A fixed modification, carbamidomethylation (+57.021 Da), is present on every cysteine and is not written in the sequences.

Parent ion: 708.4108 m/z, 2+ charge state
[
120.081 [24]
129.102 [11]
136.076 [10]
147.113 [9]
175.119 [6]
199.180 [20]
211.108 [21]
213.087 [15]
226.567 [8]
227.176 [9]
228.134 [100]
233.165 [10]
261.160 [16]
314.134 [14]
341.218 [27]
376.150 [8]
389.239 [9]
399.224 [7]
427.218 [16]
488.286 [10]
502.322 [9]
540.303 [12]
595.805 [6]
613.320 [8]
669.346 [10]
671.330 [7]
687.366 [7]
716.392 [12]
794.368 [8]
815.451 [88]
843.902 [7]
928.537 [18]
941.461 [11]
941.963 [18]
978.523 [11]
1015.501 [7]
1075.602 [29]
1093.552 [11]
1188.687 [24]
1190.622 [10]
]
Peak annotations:
147.113 → y(1) +K
389.239 → y(3) +LE
502.322 → y(4) +I
815.451 → y(7) +PTD
928.537 → y(8) +I
1075.602 → y(9) +F
1188.687 → y(10) +I
228.134 → b(2) +VQ
341.218 → b(3) +I
488.286 → b(4) +F
129.102 → y(1)-H2O
399.224 → y(7)-H2O 2+
211.108 → b(2)-NH3
199.180 → internal IL-CO
227.176 → internal IL
233.165 → internal IF-CO
261.160 → internal IF
314.134 → internal PTD
427.218 → internal IPTD
540.303 → internal PTDIL
669.346 → internal PTDILE
120.081 → F immonium
Interpretation: VQIFIPTDILEK
Estimated probability: 99%
Error: -0.1 ppm; Backbone bonds with an ion: 7 of 11; Protein match: Probable cell division protein WhiA (whiA, H9UDE8); Species: Fervidobacterium pennivorans; Neutral mass: 1414.807 Da

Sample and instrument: The sample originates from Fervidobacterium pennivorans DSM 9078. Recorded for this sample: strain: DSM 9078; genome: CP003260. Digestion was done with trypsin. These spectra were measured on Orbitrap Exploris 480.